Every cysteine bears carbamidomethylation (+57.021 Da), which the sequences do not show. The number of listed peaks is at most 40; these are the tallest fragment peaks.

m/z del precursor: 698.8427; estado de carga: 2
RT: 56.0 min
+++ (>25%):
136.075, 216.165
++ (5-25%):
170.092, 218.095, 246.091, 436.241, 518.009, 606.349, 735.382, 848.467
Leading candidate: NMGM(+15.99)VIEGISTTK
Certainty: fairly high
Modified residues: oxidation on M4
Calculated mass: 1395.6738 Da
Backbone bonds with an ion: 5 of 12
Source protein: Glycerol-3-phosphate dehydrogenase [NAD(P)+] (gpsA, Q93D83)
Residues: 278-290
Organism: Streptococcus mutans
Observed mass: 1395.671 Da
Residues the ladder does not order: N1-M2, G3-V5, G8-I9, S10-K13
Identified fragments: a2 218.10; b2 246.09; y4 436.24; y6 606.35; y7 735.38; y8 848.47

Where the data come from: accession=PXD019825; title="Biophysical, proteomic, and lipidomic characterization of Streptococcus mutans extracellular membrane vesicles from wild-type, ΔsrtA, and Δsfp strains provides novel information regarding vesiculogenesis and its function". Sample from Streptococcus mutans serotype C. The sample: material: cytoplasmic membrane; medium: Terleckyj defined medium; genotype: sfp deletion. Protease: trypsin. Recorded on Q Exactive HF.